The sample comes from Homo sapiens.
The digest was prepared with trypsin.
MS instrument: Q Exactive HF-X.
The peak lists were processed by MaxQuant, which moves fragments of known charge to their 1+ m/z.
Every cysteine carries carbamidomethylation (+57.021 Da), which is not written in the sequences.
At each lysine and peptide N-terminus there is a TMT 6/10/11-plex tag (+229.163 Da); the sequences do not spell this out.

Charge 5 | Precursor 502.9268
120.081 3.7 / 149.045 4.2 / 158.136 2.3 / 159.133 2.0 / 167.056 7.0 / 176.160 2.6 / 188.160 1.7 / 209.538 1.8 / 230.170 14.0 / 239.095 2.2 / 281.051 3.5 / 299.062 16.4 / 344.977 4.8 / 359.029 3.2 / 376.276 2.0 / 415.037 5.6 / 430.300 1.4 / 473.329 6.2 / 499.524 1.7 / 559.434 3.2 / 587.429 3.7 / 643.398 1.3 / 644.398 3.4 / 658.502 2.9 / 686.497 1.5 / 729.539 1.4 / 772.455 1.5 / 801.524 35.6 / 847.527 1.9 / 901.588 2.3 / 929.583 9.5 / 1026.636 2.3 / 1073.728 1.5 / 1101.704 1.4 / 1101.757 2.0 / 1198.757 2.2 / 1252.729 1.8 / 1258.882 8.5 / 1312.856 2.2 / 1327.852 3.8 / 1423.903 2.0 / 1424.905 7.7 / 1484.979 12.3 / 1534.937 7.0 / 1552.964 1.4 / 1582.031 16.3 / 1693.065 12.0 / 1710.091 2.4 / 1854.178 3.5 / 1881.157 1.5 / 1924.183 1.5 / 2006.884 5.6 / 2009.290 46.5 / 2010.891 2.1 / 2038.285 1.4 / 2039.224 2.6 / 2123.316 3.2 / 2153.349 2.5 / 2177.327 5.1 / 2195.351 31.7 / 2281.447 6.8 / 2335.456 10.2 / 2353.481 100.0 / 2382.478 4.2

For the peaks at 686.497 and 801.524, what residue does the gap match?
The distance between the peaks is 115.027, which fits the residue mass of aspartate (D), 115.027.

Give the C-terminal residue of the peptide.
K (lysine).

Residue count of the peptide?
Peptide length = 12 residues.

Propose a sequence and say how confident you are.
KVDQPPEAKKPK
Reliability: 99%

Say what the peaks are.
230.170 = intact tag, 376.276 = y1, 473.329 = y2, 499.524 = precursor-NH3^5, 559.434 = a1, 587.429 = b1, 658.502 = a2, 686.497 = b2, 801.524 = b3, 901.588 = a4, 929.583 = b4, 1026.636 = b5, 1252.729 = b7, 1258.882 = y5, 1484.979 = y7, 1582.031 = y8, 1693.065 = y9-NH3, 1710.091 = y9, 1924.183 = y11, 2038.285 = b10